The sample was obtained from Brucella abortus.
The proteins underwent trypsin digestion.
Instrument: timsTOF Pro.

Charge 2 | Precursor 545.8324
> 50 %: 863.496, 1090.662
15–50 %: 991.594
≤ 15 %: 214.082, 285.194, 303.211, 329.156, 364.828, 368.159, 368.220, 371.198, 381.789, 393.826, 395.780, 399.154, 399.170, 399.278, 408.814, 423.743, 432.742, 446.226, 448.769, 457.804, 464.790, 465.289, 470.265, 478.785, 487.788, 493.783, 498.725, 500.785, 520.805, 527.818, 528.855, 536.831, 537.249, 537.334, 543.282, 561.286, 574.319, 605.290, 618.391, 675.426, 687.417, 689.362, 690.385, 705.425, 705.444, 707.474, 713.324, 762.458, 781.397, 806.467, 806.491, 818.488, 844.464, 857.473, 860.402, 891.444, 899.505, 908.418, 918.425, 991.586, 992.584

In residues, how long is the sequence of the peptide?
Residue count: 10.

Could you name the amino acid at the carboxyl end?
That is arginine (R).

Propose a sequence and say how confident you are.
1. VKGTSTTLKR	firm

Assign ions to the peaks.
precursor+ 1090.662
y8+ 863.496
y6+ 705.425
y5+ 618.391
y7+ 806.467
precursor-H2O++ 13C 537.334
y8-NH3++ 423.743
y2+ 303.211
y9-NH3++ 487.788
precursor-H2O++ 536.831
b6+ 574.319
b9-NH3+ 899.505
y9+ 13C 992.584
b3+ 285.194
y3-NH3+ 399.278
y9+ 991.586
y6-H2O+ 687.417

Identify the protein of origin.
PhnA protein (phnA, Q57C48), residues 28 to 37.

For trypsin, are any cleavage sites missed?
Cleavage did not occur after K2 and K9; the total is 2.

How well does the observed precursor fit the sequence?
Expected m/z 545.8326; deviation -0.3 ppm.

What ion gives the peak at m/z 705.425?
m/z 705.425 is assigned as y6+, that is, the last 6 residues (STTLKR), charge 1+.